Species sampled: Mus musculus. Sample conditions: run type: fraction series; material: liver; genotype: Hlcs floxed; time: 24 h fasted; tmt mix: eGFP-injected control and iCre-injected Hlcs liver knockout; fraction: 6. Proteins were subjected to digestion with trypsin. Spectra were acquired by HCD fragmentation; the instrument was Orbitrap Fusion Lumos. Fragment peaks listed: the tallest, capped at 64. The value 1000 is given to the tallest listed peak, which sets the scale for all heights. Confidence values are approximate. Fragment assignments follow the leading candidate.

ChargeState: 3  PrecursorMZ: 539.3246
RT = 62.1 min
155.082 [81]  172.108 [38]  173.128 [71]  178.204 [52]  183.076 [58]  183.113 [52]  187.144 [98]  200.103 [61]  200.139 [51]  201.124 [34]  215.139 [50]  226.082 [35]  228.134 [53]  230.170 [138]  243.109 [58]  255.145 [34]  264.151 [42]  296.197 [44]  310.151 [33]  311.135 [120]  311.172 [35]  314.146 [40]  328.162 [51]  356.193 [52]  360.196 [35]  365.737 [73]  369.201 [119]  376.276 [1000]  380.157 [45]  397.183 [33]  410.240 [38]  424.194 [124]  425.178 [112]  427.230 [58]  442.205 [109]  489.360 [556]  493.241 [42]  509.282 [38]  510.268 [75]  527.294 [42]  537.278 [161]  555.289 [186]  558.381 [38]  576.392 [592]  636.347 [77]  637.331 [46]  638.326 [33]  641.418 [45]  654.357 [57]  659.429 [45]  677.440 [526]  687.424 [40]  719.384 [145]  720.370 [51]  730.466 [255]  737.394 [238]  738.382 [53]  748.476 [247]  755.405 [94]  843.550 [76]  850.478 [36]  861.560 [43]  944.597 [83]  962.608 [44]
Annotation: 172.108 = a2, 173.128 = int. VT-CO, 183.076 = b2-NH3, 183.113 = int. VT-H2O, 187.144 = int. TL-CO, 200.103 = b2, 200.139 = int. NI-CO, 201.124 = int. VT, 215.139 = int. TL, 228.134 = int. NI, 230.170 = cleaved tag, 243.109 = int. QN, 310.151 = b3-H2O, 311.135 = b3-NH3, 314.146 = int. AQN, 328.162 = b3, 356.193 = int. QNI, 365.737 = y5-H2O++, 376.276 = y1, 424.194 = b4-H2O, 425.178 = b4-NH3, 427.230 = int. AQNI, 442.205 = b4, 489.360 = y2, 527.294 = a5, 537.278 = b5-H2O, 555.289 = b5, 558.381 = y3-H2O, 576.392 = y3, 636.347 = b6-H2O, 637.331 = b6-NH3, 654.357 = b6, 659.429 = y4-H2O, 677.440 = y4, 730.466 = y5-H2O, 737.394 = b7-H2O, 738.382 = b7-NH3, 748.476 = y5, 755.405 = b7, 843.550 = y6-H2O, 850.478 = b8-H2O, 861.560 = y6, 944.597 = y7-H2O, 962.608 = y7
What it could be: {"QAQNIVTLATSIK(+229.16)": "confident"}
PTMs: a TMT 6/10/11-plex tag on K13
Chemical formula: C68[13C]4H127N18[15N]O22
Cleavages seen: 11 of 12
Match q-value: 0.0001
Order not fixed by the main ion series: Q1-A2